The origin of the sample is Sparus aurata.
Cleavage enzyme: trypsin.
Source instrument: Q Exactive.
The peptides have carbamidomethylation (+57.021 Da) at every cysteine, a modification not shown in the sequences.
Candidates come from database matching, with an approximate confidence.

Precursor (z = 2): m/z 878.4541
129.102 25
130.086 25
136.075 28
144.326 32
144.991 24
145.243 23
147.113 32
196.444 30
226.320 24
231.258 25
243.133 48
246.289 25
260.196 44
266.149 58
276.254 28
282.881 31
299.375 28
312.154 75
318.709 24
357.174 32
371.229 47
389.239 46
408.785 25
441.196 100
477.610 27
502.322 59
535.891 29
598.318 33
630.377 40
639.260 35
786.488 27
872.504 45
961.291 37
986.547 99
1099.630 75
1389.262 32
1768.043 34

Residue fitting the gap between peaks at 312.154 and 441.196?
The separation is 129.042, consistent with glutamate (E) at residue mass 129.043.

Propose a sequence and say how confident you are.
[Gln->pyro-Glu]-QSLESELNELQIELK (prob. 99%)

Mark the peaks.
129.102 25 y(1)-H2O
130.086 25 y(1)-NH3
136.075 28 none
144.326 32 none
144.991 24 none
145.243 23 none
147.113 32 y(1)
196.444 30 none
226.320 24 none
231.258 25 none
243.133 48 internal LE
246.289 25 none
260.196 44 y(2)
266.149 58 none
276.254 28 none
282.881 31 none
299.375 28 none
312.154 75 b(3)
318.709 24 none
357.174 32 internal ELN
371.229 47 y(3)-H2O
389.239 46 y(3)
408.785 25 none
441.196 100 b(4)
477.610 27 none
502.322 59 y(4)
535.891 29 none
598.318 33 none
630.377 40 y(5)
639.260 35 b(6)-H2O
786.488 27 none
872.504 45 y(7)
961.291 37 none
986.547 99 y(8)
1099.630 75 y(9)
1389.262 32 none
1768.043 34 none

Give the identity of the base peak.
The peak at m/z 441.196 is assigned to b(4), which represents the first 4 residues (QSLE), charge 1+.

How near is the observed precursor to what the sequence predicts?
Since the calculated m/z is 878.4542, the error works out to -0.1 ppm.

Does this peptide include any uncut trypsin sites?
No missed cleavages.